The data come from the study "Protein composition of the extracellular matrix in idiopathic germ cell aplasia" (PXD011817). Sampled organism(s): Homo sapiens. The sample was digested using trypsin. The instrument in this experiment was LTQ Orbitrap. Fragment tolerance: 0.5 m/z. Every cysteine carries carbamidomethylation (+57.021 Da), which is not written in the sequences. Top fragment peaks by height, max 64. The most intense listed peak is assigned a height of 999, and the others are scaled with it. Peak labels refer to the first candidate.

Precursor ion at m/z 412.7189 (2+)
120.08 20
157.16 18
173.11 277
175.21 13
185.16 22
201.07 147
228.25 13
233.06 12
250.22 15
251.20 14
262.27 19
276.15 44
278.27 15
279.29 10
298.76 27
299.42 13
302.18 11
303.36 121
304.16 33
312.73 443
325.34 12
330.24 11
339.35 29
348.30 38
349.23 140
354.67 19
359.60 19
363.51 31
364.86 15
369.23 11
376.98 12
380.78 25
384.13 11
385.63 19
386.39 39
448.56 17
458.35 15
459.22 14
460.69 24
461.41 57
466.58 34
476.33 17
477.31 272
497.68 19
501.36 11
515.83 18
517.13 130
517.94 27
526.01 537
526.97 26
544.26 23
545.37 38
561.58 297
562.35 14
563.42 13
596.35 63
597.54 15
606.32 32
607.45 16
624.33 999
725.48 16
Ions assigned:
- 120.08: immonium F
- 173.11: a2
- 201.07: b2
- 312.73: y5^2
- 348.30: b3
- 349.23: y3
- 477.31: y4
- 545.37: b5-H2O
- 606.32: y5-H2O
- 607.45: y5-H2O 13C
- 624.33: y5
Candidates, best first:
1. SLFQSSR (99%)
Chemical formula: C35H57N11O12; Theoretical neutral mass: 823.4188 Da; Precursor mass error: +5.4 ppm; Bonds covered: 3 of 6; Protein match: Acrosomal protein KIAA1210 (KIAA1210, Q9ULL0); Protein positions: 766-772; Protein's organism: Homo sapiens; Stretches of unproven order: S1-L2, S5-R7